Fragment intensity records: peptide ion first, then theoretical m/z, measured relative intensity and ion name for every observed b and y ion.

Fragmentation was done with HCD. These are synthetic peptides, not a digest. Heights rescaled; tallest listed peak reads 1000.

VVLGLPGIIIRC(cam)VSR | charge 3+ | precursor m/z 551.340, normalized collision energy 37
m/z 175.119 intensiteit 70 [y1]; m/z 199.144 intensiteit 210 [b2]; m/z 262.151 intensiteit 10 [y2]; m/z 369.250 intensiteit 20 [b4];
m/z 452.263 intensiteit 10 [y7^2]; m/z 521.250 intensiteit 20 [y4]; m/z 537.316 intensiteit 40 [y9^2]; m/z 585.842 intensiteit 560 [y10^2];
m/z 642.384 intensiteit 60 [y11^2]; m/z 670.895 intensiteit 490 [y12^2]; m/z 727.437 intensiteit 1000 [y13^2]; m/z 776.971 intensiteit 70 [y14^2];
m/z 1170.678 intensiteit 20 [y10]

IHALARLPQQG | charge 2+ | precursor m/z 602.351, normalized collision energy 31
m/z 204.098 intensiteit 50 [y2]; m/z 251.150 intensiteit 780 [b2]; m/z 322.187 intensiteit 340 [b3]; m/z 385.219 intensiteit 20 [y7^2];
m/z 429.209 intensiteit 140 [y4]; m/z 435.271 intensiteit 40 [b4]; m/z 500.806 intensiteit 40 [b9^2]; m/z 506.309 intensiteit 40 [b5];
m/z 545.809 intensiteit 580 [y10^2]; m/z 564.835 intensiteit 70 [b10^2]; m/z 662.410 intensiteit 60 [b6]; m/z 698.394 intensiteit 60 [y6];
m/z 769.432 intensiteit 190 [y7]; m/z 775.494 intensiteit 60 [b7]; m/z 882.516 intensiteit 300 [y8]; m/z 953.553 intensiteit 1000 [y9];
m/z 1000.605 intensiteit 40 [b9]

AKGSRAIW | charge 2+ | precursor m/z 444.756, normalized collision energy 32
m/z 200.139 intensiteit 40 [b2]; m/z 205.097 intensiteit 80 [y1]; m/z 318.181 intensiteit 10 [y2]; m/z 342.711 intensiteit 20 [b7^2];
m/z 409.238 intensiteit 120 [y7^2]; m/z 500.294 intensiteit 10 [b5]; m/z 571.331 intensiteit 40 [b6]; m/z 632.352 intensiteit 50 [y5];
m/z 684.415 intensiteit 80 [b7]; m/z 689.373 intensiteit 1000 [y6]; m/z 817.468 intensiteit 40 [y7]

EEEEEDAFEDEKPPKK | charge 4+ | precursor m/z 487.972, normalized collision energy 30
m/z 147.113 intensiteit 190 [y1]; m/z 235.160 intensiteit 10 [y4^2]; m/z 259.092 intensiteit 340 [b2]; m/z 275.208 intensiteit 20 [y2];
m/z 299.208 intensiteit 10 [y5^2]; m/z 363.729 intensiteit 50 [y6^2]; m/z 372.261 intensiteit 80 [y3]; m/z 373.201 intensiteit 110 [y9^3];
m/z 388.135 intensiteit 150 [b3]; m/z 396.880 intensiteit 20 [y10^3]; m/z 421.243 intensiteit 220 [y7^2]; m/z 469.313 intensiteit 590 [y4];
m/z 485.764 intensiteit 540 [y8^2]; m/z 517.178 intensiteit 140 [b4]; m/z 559.298 intensiteit 1000 [y9^2]; m/z 594.817 intensiteit 430 [y10^2];
m/z 597.408 intensiteit 110 [y5]; m/z 646.220 intensiteit 90 [b5]; m/z 652.330 intensiteit 310 [y11^2]; m/z 716.851 intensiteit 10 [y12^2];
m/z 726.451 intensiteit 90 [y6]; m/z 761.247 intensiteit 130 [b6]; m/z 832.284 intensiteit 40 [b7]; m/z 841.478 intensiteit 240 [y7];
m/z 970.520 intensiteit 130 [y8]

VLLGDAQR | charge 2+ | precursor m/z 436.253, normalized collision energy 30
m/z 175.119 intensiteit 80 [y1]; m/z 213.160 intensiteit 280 [b2]; m/z 303.178 intensiteit 10 [y2]; m/z 374.215 intensiteit 190 [y3];
m/z 489.242 intensiteit 50 [y4]; m/z 546.263 intensiteit 450 [y5]; m/z 659.347 intensiteit 1000 [y6]; m/z 772.431 intensiteit 110 [y7]

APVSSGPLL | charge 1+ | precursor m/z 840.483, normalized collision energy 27
m/z 169.097 intensiteit 100 [b2]; m/z 245.186 intensiteit 30 [y2]; m/z 268.166 intensiteit 270 [b3]; m/z 342.239 intensiteit 570 [y3];
m/z 355.198 intensiteit 490 [b4]; m/z 399.260 intensiteit 410 [y4]; m/z 442.230 intensiteit 610 [b5]; m/z 486.292 intensiteit 460 [y5];
m/z 499.251 intensiteit 720 [b6]; m/z 573.324 intensiteit 820 [y6]; m/z 596.304 intensiteit 80 [b7]; m/z 672.393 intensiteit 80 [y7];
m/z 709.388 intensiteit 1000 [b8]; m/z 769.445 intensiteit 260 [y8]